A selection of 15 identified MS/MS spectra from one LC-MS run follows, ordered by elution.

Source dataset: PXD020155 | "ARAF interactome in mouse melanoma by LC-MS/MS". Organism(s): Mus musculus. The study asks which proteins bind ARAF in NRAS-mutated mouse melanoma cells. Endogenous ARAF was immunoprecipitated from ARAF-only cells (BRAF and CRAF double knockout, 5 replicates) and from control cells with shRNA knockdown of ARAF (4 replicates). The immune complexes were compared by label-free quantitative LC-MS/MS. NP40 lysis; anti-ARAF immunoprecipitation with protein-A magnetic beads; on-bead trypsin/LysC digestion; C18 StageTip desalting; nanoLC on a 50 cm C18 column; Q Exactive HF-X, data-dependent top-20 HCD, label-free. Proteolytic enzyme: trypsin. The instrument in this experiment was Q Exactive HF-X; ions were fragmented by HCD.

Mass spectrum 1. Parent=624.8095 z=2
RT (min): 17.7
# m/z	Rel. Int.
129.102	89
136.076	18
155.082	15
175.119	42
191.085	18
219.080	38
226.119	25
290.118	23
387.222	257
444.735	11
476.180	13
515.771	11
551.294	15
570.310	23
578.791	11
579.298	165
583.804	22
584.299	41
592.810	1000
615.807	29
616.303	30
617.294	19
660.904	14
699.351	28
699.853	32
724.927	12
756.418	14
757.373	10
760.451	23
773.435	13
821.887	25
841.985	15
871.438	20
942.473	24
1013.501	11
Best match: M[Oxidation]AAADSVQQRR, 99%
Assigned peaks:
ion	m/z
y1	175.119
y6	773.435
y6++	387.222
y7++	444.735
y9++	515.771
y10++	551.294
b2	219.080
b3	290.118
b5	476.180
y4-NH3	570.310
y6-NH3	756.418
y7-NH3	871.438
y8-NH3	942.473
y9-NH3	1013.501
b2-CH4SO	155.082
b3-CH4SO	226.119
a2	191.085
precursor-CH4SO++	592.810
precursor-H2O++	615.807
precursor-NH3++	616.303

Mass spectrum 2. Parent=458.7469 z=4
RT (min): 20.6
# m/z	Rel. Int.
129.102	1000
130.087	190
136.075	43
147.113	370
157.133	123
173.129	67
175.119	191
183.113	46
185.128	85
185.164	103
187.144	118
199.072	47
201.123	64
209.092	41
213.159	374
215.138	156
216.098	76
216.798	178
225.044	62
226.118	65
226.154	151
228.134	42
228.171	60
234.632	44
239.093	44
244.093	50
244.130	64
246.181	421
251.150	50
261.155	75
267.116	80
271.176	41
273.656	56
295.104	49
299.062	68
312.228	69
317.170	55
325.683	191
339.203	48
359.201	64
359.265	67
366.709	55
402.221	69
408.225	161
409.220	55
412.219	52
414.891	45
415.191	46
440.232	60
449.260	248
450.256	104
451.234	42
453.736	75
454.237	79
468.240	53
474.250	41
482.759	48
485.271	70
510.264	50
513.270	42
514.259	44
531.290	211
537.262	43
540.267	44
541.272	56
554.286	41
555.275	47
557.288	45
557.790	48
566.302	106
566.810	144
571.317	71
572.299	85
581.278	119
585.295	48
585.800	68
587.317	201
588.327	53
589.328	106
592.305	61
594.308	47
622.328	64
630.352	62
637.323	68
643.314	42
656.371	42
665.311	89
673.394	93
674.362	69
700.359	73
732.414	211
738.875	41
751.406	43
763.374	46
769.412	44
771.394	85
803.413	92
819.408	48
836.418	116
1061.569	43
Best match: KPTASSSRQDKEAWIK, 90%
Assigned peaks:
ion	m/z
y1	147.113
y9++	587.317
y11++	674.362
b2	226.154
b5	485.271
b6	572.299
b8++	408.225
y1-H2O	129.102
y1-NH3	130.087
y10-NH3++	622.328
b5-NH3	468.240
b6-H2O	554.286
b6-NH3	555.275
b11-NH3++	585.295
precursor-H2O++++	454.237
b11-NH3++ 13C	585.800

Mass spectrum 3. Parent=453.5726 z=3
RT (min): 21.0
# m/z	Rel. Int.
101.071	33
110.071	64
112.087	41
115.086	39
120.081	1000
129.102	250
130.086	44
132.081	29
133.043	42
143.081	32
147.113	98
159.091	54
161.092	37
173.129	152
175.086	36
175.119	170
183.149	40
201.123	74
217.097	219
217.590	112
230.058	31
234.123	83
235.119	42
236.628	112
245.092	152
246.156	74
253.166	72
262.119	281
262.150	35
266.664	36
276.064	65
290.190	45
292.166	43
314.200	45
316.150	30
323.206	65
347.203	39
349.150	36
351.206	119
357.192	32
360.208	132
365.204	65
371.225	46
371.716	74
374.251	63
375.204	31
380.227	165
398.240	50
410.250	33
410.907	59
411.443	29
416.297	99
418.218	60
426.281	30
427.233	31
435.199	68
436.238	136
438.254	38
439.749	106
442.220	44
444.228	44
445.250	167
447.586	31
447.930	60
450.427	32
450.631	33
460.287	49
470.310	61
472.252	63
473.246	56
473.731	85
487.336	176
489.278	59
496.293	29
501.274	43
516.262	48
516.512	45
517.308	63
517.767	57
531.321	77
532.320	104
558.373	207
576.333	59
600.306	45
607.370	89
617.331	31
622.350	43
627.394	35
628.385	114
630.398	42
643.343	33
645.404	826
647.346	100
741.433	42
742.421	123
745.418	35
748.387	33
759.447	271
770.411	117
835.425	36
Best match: NPIAQSTDGARTK, 90%
Assigned peaks:
ion	m/z
y1	147.113
y5	532.320
y5++	266.664
y6	647.346
y7	748.387
y8	835.425
y8++	418.218
y10++	517.767
y1-H2O	129.102
y1-NH3	130.086
y9-H2O++	473.246
y9-NH3++	473.731
Q immonium	101.071
R-NH3 immonium	112.087

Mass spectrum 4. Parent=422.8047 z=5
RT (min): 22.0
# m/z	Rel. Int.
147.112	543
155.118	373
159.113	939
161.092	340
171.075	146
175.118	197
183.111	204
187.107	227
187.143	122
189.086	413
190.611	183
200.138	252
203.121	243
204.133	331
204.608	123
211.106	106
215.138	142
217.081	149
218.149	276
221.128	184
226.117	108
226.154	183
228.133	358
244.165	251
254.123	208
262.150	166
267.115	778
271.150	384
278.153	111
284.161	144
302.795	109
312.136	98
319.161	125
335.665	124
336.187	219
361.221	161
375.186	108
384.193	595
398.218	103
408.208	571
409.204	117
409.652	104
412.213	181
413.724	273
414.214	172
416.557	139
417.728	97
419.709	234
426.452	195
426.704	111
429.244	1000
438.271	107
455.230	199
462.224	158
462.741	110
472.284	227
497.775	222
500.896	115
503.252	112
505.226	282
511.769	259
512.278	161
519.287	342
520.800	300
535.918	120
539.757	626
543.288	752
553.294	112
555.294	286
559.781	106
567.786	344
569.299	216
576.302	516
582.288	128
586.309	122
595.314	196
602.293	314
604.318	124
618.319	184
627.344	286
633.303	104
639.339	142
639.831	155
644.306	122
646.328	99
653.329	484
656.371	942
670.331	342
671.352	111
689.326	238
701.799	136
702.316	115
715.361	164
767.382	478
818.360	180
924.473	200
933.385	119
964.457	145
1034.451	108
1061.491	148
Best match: NRHPGWSRGSVAYHADDGK, 99%
Assigned peaks:
ion	m/z
y1	147.112
y2	204.133
y3	319.161
y5	505.226
y15+++	535.918
b2	271.150
b3	408.208
b3++	204.608
b11+++	412.213
b12++	653.329
y2-NH3	187.107
b2-NH3	254.123
b7-NH3	818.360

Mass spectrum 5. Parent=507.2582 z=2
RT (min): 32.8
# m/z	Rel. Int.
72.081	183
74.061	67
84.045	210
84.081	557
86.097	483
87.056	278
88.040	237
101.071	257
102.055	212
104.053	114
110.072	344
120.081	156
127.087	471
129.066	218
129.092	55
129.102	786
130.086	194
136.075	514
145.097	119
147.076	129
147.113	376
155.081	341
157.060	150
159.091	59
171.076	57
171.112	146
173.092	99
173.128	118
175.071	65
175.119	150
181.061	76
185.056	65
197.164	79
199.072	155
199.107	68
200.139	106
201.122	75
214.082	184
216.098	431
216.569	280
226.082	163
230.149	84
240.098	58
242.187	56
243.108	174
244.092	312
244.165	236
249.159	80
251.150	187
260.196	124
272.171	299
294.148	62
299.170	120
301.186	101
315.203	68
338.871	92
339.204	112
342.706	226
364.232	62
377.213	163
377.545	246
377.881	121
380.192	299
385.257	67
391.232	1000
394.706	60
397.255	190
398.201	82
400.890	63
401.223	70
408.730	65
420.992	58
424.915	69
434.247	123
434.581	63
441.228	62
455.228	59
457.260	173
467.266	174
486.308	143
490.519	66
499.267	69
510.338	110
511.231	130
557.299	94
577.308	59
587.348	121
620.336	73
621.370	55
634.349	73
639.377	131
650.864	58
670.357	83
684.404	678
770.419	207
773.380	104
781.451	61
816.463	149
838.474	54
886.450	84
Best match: NEMEIHIK, 99%
Assigned peaks:
ion	m/z
y1	147.113
y2	260.196
y3	397.255
y4	510.338
y5	639.377
y6	770.419
b2	244.092
y1-H2O	129.102
y1-NH3	130.086
y2-H2O	242.187
y5-H2O	621.370
y7-H2O++	441.228
b2-H2O	226.082
a1	87.056
a2	216.098
int IHI	364.232
int EIH	380.192
int MEIH	511.231
E-H2O immonium	84.045
K-NH3 immonium	84.081
L/I immonium	86.097
E immonium	102.055
M immonium	104.053
H immonium	110.072
Probable second peptide in the scan: SSGPPTTIPR/2 at m/z 506.77, with b2 175.071, y1 175.119, y2 272.171, y3 385.257, y5 587.348, y6 684.404, y7 781.451, y8 838.474

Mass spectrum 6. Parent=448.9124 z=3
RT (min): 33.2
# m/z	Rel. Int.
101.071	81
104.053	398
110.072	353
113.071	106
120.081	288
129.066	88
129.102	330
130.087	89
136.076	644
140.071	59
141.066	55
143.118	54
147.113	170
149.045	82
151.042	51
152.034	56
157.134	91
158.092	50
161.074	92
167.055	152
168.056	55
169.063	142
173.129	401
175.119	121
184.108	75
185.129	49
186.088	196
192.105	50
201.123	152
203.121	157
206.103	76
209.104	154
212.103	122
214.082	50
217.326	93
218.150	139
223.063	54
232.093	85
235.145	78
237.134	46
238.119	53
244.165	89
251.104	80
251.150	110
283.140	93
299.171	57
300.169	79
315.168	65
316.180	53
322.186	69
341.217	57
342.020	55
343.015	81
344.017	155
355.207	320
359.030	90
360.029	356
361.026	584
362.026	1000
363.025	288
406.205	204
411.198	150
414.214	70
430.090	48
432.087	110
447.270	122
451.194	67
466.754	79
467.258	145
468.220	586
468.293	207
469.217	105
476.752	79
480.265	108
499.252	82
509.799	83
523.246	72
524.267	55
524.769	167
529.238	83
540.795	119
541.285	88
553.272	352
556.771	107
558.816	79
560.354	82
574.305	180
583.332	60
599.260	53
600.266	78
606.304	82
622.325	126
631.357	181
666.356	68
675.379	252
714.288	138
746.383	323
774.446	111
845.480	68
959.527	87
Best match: GQSLNAVDISKGR, 90%
Assigned peaks:
ion	m/z
y1	175.119
y4	447.270
y5	560.354
y6	675.379
y7	774.446
y8	845.480
y9	959.527
y9++	480.265
b2	186.088
b2-NH3	169.063
b6-H2O	553.272
a2	158.092
Q immonium	101.071

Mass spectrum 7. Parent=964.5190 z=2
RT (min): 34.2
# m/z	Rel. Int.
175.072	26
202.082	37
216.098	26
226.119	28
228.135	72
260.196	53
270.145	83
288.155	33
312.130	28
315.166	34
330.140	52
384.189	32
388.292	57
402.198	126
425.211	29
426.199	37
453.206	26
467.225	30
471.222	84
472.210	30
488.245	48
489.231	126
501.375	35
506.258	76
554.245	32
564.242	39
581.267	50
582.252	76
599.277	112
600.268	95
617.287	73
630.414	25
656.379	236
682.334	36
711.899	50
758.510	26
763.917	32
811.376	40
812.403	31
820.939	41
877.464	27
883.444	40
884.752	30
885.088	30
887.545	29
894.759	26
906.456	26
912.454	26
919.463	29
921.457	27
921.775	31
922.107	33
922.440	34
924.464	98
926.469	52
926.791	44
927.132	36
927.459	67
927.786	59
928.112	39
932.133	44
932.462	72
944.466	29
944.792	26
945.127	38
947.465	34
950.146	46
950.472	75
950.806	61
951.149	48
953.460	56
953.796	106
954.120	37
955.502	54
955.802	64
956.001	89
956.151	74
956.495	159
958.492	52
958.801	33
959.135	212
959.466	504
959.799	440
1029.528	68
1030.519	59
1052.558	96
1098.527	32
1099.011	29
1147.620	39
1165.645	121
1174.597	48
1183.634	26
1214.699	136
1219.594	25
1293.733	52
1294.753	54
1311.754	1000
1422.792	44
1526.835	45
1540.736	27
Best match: SSLNSQPPTEEKEIKLK, 99%
Assigned peaks:
ion	m/z
y2	260.196
y3	388.292
y4	501.375
y5	630.414
y6	758.510
y7	887.545
y10	1214.699
y11	1311.754
y11++	656.379
y13	1526.835
y13++	763.917
y14++	820.939
b2	175.072
b3	288.155
b4	402.198
b5	489.231
b6	617.287
b9	912.454
b14	1540.736
y11-H2O	1293.733
y12-NH3	1422.792
y12-NH3++	711.899
b3-H2O	270.145
b4-H2O	384.189
b5-H2O	471.222
b5-NH3	472.210
b6-H2O	599.277
b6-NH3	600.268
precursor-H2O++	955.502
precursor-NH3++	956.001
int NSQ-H2O	312.130
int SLN	315.166
int NSQ	330.140
int PPTEE	554.245
precursor-NH3++ 13C	956.495

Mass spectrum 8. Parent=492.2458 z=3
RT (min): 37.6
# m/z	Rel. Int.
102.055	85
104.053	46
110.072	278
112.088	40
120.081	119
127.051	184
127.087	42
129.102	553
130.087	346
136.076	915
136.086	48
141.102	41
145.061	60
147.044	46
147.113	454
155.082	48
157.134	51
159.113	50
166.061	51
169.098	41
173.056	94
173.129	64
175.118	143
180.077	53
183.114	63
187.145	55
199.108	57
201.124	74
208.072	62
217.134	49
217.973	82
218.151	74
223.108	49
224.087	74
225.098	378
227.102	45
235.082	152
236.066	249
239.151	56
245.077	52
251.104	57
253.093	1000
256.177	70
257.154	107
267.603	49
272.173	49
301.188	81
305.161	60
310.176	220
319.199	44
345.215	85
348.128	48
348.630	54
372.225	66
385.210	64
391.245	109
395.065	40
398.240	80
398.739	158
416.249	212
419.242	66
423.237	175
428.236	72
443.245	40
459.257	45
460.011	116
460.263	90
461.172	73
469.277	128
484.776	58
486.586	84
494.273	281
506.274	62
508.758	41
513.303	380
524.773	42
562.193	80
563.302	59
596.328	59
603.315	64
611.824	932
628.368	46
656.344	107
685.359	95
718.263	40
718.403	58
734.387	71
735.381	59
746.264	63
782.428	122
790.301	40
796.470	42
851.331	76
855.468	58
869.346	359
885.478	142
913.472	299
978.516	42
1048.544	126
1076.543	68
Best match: DHPFLRGGPGMYK, 90%
Assigned peaks:
ion	m/z
y1	147.113
y2	310.176
y9	978.516
y10++	563.302
y11++	611.824
b2	253.093
b2++	127.051
y1-H2O	129.102
y1-NH3	130.087
y11-NH3++	603.315
b2-H2O	235.082
b10-H2O++	508.758
a2	225.098
int GP-CO	127.087
int GP	155.082
M immonium	104.053
H immonium	110.072
R-NH3 immonium	112.088
F immonium	120.081
Y immonium	136.076

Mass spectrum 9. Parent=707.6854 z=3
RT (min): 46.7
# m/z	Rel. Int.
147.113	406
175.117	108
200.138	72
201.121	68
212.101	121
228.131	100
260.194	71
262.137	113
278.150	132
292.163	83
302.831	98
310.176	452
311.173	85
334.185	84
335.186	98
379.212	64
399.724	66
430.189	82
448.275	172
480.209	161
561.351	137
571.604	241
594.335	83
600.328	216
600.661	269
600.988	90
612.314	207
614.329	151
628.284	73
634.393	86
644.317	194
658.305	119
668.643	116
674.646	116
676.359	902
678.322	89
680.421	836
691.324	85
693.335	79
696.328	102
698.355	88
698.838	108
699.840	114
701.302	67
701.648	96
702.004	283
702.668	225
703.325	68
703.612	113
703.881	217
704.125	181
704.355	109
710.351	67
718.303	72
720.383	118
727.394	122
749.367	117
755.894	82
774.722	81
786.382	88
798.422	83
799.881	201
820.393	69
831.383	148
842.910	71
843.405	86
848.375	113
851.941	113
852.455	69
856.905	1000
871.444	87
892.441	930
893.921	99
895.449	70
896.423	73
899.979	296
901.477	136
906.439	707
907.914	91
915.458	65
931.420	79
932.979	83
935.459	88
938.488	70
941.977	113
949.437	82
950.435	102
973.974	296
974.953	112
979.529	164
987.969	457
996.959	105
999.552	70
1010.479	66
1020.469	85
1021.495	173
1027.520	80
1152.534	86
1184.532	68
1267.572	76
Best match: [Acetyl]-SLSRSEEMHRLTENVYK, 90%
Assigned peaks:
ion	m/z
y1	147.113
y2	310.176
y11++	710.351
b7	831.383
b13++	799.881
b14++	856.905
b15++	906.439
b16++	987.969
y2-H2O	292.163
b5-H2O++	278.150
precursor-NH3+++	702.004

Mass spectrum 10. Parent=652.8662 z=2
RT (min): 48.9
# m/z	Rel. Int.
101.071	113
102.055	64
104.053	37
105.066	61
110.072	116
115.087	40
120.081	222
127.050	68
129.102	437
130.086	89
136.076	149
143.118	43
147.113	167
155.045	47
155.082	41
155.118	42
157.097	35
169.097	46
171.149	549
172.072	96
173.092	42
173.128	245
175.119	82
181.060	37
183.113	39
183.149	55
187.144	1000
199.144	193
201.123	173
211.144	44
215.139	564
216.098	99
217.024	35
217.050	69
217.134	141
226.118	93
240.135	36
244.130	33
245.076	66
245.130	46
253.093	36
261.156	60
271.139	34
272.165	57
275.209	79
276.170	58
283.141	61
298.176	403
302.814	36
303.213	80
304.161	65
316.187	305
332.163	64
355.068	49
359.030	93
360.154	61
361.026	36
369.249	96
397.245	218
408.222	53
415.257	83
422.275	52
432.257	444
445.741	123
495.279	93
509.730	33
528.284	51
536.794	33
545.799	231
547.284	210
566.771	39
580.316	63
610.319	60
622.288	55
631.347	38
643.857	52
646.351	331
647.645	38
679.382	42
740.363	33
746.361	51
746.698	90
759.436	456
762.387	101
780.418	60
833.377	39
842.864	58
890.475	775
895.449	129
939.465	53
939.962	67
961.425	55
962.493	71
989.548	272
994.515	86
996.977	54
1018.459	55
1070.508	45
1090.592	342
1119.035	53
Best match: TLTVMLVDERK, 99%
Assigned peaks:
ion	m/z
y1	147.113
y2	303.213
y3	432.257
y4	547.284
y5	646.351
y6	759.436
y7	890.475
y7++	445.741
y8	989.548
y8++	495.279
y9	1090.592
y9++	545.799
b2	215.139
b3	316.187
b4	415.257
y1-H2O	129.102
y1-NH3	130.086
y9-H2O++	536.794
b3-H2O	298.176
b4-H2O	397.245
b5-H2O	528.284
a2	187.144
precursor-H2O++	643.857
int TV-CO	173.128
int TV-H2O	183.113
int TV	201.123
int DE	245.076
int ML	245.130
int TVM	332.163
E immonium	102.055
M immonium	104.053

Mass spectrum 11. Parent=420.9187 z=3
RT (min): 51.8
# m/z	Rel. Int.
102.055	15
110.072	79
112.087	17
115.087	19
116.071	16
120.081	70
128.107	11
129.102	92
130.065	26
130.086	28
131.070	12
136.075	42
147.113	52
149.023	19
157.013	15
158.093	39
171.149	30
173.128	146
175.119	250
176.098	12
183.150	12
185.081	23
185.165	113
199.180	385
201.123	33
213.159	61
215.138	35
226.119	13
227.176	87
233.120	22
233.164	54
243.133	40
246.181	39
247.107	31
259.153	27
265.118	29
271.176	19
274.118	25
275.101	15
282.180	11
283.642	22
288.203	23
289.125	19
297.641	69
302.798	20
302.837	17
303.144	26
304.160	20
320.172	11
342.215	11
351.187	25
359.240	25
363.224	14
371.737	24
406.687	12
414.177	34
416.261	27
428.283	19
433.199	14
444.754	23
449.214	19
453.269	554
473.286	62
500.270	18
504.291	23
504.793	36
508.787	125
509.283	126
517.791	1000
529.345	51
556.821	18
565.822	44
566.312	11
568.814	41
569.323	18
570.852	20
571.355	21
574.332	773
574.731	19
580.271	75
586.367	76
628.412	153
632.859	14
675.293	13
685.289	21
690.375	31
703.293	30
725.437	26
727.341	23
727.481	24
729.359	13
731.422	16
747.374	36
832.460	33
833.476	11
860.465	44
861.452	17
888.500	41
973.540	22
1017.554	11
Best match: LLEYRLNALR, 99%
Assigned peaks:
ion	m/z
y1	175.119
y2	288.203
y3	359.240
y4	473.286
y5	586.367
y6++	371.737
y7++	453.269
y8++	517.791
y9++	574.332
b2	227.176
b8	973.540
y1-NH3	158.093
y2-NH3	271.176
y3-NH3	342.215
y6-NH3	725.437
y6-NH3++	363.224
y7-NH3	888.500
y7-NH3++	444.754
y8-NH3	1017.554
y8-H2O++	508.787
y9-NH3++	565.822
a2	199.180
int LE-CO	215.138
int LE	243.133
int YR	320.172
int EYR	449.214
E immonium	102.055
R-NH3 immonium	112.087
Y immonium	136.075

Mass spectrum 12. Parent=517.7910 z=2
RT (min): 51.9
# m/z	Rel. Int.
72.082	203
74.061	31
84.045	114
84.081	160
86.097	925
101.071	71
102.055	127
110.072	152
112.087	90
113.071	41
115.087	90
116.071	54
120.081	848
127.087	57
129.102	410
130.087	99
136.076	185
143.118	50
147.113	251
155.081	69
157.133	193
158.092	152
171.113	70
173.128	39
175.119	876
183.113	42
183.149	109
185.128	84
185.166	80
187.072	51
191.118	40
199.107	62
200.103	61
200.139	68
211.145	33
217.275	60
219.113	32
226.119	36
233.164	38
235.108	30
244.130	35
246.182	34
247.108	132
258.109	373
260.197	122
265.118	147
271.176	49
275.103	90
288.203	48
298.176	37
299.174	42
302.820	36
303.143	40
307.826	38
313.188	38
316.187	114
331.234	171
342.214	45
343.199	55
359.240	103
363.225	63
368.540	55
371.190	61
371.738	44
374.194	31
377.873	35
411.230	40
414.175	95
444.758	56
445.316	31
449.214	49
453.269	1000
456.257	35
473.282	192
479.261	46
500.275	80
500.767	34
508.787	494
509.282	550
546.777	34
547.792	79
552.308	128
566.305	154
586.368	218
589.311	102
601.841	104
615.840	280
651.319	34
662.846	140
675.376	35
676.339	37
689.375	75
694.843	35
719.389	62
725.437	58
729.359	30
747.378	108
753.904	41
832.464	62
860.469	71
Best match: EGRVFSALR, 90%
Assigned peaks:
ion	m/z
y1	175.119
y2	288.203
y3	359.240
y8++	453.269
b2	187.072
b5	589.311
b6	676.339
b7	747.378
b7++	374.194
b8	860.469
y1-NH3	158.092
y2-NH3	271.176
y3-NH3	342.214
y6-NH3	675.376
y8-NH3++	444.758
a1	102.055
a7	719.389
a8	832.464
precursor-H2O++	508.787
precursor-NH3++	509.282
int AL-CO	157.133
int AL	185.128
int FS	235.108
V immonium	72.082
E-H2O immonium	84.045
L/I immonium	86.097
R-NH3 immonium	112.087
F immonium	120.081

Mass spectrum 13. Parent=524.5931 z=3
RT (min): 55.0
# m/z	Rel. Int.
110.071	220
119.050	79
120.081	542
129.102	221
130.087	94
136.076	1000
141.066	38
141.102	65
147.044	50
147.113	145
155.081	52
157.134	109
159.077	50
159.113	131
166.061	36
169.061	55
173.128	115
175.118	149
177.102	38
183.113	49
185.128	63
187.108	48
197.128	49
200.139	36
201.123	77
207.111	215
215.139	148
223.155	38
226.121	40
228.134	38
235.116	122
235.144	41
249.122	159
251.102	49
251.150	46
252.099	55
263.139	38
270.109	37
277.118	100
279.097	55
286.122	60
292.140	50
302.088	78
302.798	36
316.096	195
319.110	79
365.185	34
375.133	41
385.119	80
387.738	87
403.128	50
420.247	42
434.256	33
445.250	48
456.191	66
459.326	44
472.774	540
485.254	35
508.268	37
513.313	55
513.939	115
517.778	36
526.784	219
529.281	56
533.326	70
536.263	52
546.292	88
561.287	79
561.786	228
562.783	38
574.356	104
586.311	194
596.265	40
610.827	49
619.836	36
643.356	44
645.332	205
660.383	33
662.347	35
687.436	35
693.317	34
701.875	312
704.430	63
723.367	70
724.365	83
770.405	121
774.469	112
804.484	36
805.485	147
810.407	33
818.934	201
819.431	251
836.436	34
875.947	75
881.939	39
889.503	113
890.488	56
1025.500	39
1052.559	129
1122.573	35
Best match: EGM[Oxidation]SVYDSLDKALK, 99%
Assigned peaks:
ion	m/z
y1	147.113
y4	459.326
y5	574.356
y6	687.436
y7	774.469
y7++	387.738
y8	889.503
y8++	445.250
y9	1052.559
y9++	526.784
y11++	619.836
y1-H2O	129.102
y1-NH3	130.087
y9-H2O++	517.778
y11-H2O++	610.827
b2-H2O	169.061
b3-CH4SO	270.109
b3-H2O	316.096
b4-H2O	403.128
a2	159.077
Y immonium	136.076

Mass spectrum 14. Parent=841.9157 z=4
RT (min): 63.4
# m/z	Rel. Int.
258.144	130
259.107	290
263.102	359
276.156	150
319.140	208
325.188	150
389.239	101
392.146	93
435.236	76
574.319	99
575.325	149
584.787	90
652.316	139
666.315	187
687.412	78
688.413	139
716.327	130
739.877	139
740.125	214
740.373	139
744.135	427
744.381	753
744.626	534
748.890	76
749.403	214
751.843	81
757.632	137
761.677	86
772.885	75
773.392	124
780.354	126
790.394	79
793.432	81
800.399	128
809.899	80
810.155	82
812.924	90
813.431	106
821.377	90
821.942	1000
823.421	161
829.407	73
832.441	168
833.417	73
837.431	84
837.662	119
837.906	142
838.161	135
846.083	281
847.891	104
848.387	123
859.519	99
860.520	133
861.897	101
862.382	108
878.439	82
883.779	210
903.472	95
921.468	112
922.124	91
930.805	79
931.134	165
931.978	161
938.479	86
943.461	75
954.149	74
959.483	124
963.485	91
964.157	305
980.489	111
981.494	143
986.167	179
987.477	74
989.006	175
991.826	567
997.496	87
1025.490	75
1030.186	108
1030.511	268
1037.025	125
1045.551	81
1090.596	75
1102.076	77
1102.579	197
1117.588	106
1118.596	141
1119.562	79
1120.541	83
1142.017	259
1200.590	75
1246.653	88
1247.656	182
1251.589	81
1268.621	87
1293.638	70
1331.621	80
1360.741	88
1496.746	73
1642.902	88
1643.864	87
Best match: [Acetyl]-SFDPNLLHNNGHNGYPNGTSAALRETGVIEK, 90%
Assigned peaks:
ion	m/z
y2	276.156
y3	389.239
y16	1642.902
y16++	821.942
y17++	903.472
y18++	931.978
y19++	989.006
y23+++	800.399
y24++	1268.621
y24+++	846.083
y25+++	883.779
y26+++	921.468
y27+++	959.483
y28+++	991.826
y29+++	1030.186
y29++++	772.885
b3	392.146
b6	716.327
b7	829.407
b11	1251.589
b13++	751.843
b14++	780.354
b15++	861.897
b29+++	1030.511
y2-H2O	258.144
y16-H2O++	812.924
y16-NH3++	813.431
y19-NH3++	980.489
b2-H2O	259.107
precursor-NH3++++	837.662
int PNL	325.188
precursor-NH3++++ 13C	837.906
precursor-NH3++++ 13C2	838.161

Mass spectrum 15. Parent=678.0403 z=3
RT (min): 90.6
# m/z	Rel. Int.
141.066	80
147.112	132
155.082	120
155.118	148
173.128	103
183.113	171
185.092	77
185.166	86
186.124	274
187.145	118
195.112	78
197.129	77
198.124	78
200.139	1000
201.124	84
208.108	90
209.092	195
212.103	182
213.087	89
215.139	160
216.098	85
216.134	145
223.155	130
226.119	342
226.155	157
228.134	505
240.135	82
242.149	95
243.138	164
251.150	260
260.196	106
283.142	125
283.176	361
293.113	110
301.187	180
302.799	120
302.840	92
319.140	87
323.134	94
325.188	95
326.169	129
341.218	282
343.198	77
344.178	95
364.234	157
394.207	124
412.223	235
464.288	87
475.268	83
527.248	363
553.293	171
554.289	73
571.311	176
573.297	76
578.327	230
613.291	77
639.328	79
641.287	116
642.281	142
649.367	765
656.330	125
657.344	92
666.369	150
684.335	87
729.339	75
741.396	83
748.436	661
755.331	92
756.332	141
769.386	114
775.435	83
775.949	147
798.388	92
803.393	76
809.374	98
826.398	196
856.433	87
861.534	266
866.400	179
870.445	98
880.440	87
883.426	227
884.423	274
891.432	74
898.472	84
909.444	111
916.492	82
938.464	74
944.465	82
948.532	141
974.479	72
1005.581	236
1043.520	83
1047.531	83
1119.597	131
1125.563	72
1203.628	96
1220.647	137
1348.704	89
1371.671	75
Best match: NLIETIQTNGSLVANGFLK, 99%
Assigned peaks:
ion	m/z
y1	147.112
y2	260.196
y4	464.288
y5	578.327
y6	649.367
y6++	325.188
y7	748.436
y8	861.534
y10	1005.581
y11	1119.597
y12	1220.647
y13	1348.704
b2	228.134
b3	341.218
b5	571.311
y12-NH3	1203.628
b5-H2O	553.293
b5-NH3	554.289
b6-H2O	666.369
a2	200.139
int NGF	319.140
int TIQ	343.198